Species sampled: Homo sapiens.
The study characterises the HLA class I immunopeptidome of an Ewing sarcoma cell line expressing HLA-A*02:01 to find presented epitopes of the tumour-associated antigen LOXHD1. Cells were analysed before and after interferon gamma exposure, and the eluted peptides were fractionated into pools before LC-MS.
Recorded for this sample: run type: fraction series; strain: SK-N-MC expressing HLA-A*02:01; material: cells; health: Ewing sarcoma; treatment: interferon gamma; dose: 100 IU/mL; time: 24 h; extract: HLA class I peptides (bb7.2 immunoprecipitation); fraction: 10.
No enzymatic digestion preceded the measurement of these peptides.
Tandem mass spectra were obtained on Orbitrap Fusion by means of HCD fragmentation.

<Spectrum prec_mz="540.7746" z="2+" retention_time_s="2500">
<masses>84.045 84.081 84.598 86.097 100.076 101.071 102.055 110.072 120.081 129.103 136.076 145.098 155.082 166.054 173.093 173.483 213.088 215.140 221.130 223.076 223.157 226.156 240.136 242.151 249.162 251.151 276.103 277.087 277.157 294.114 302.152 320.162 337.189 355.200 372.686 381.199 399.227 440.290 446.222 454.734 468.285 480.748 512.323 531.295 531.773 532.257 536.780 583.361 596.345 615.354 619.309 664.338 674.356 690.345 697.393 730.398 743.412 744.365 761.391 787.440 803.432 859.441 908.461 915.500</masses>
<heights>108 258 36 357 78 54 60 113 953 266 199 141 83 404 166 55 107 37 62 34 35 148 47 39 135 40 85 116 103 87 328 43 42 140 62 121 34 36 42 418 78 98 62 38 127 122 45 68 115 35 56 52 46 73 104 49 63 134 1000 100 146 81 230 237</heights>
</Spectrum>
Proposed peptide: ATFPKEIQM[Oxidation]
Confidence: 99%
Close rivals: nothing close
Calculated monoisotopic mass: 1079.5321 Da
Intensity explained: 73%
Measured neutral mass: 1079.535 Da
Order taken from the database: A1-T2, K5-E6
Annotation:
* 84.045 = immonium E-H2O
* 84.081 = immonium K-NH3
* 86.097 = immonium L/I
* 101.071 = immonium Q
* 102.055 = immonium E
* 120.081 = immonium F
* 145.098 = a2
* 155.082 = b2-H2O
* 166.054 = y1
* 173.093 = b2
* 226.156 = internal-PK
* 242.151 = internal-IQ
* 276.103 = y2-H2O
* 277.087 = y2-NH3
* 294.114 = y2
* 302.152 = b3-H2O
* 320.162 = b3
* 337.189 = internal-PKE-H2O
* 355.200 = internal-PKE
* 372.686 = y6-NH3++
* 381.199 = y6++
* 446.222 = y7-NH3++
* 454.734 = y7++
* 468.285 = internal-PKEI
* 531.773 = p-H2O++
* 596.345 = internal-PKEIQ
* 664.338 = y5
* 674.356 = b6
* 697.393 = y6-CH4SO
* 744.365 = y6-NH3
* 761.391 = y6
* 787.440 = b7
* 908.461 = y7
* 915.500 = b8